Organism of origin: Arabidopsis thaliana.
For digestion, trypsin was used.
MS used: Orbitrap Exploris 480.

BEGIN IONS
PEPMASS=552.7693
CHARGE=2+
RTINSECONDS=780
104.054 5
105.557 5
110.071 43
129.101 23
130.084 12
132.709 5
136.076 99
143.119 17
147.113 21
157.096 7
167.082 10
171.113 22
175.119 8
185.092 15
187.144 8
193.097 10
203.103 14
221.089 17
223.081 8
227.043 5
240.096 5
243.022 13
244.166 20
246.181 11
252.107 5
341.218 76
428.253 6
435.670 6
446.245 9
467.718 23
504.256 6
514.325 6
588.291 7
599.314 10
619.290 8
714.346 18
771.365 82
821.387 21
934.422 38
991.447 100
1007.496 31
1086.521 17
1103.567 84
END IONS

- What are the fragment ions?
  - 147.113: y1
- 244.166: y2
- 341.218: y3
- 428.253: y4
- 599.314: y6
- 714.346: y7
- 771.365: y8
- 934.422: y9
- 467.718: y9 2+
- 991.447: y10
- 171.113: b2
- 129.101: y1-H2O
- 130.084: y1-NH3
- 143.119: a2
- 157.096: int. SP-CO
- 167.082: int. SP-H2O
- 185.092: int. SP
- 136.076: imm. Y

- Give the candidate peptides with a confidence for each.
  LGYGDNGSPPK - secure, 99%